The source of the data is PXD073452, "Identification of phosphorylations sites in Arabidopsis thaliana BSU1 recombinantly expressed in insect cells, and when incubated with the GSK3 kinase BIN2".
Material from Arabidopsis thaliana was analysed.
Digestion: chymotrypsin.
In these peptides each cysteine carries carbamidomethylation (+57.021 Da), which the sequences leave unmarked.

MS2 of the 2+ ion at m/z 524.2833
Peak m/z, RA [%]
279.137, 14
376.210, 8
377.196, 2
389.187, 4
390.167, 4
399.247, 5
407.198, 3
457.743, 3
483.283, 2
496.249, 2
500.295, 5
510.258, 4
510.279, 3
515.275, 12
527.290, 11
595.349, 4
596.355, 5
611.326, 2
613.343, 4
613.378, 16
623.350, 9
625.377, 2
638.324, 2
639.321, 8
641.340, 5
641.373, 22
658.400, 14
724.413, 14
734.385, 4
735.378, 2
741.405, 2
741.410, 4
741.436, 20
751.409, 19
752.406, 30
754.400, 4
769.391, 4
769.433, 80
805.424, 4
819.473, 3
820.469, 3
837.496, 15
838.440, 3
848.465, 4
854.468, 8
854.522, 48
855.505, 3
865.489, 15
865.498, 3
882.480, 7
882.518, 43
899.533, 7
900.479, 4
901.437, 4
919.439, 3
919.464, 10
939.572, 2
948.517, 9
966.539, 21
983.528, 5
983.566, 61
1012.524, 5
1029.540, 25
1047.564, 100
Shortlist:
1. KNRELQLM(+15.99): 0.50
2. KNRELQIM(+15.99): 0.50
Measured neutral mass: 1046.552 Da
Identified fragments for the first candidate: 279.14 y2+ | 376.21 b6-H2O++ | 389.19 y3-H2O+ | 390.17 y3-NH3+ | 399.25 b3+ | 407.20 y3+ | 510.28 b4-H2O+ | 515.28 precursor-H2O++ | 613.38 a5+ | 641.37 b5+ | 741.44 a6+ | 752.41 b6-NH3+ | 769.43 b6+ | 805.42 y6+ | 854.52 a7+ | 865.49 b7-NH3+ | 882.52 b7+ | 919.46 y7+ | 1047.56 precursor+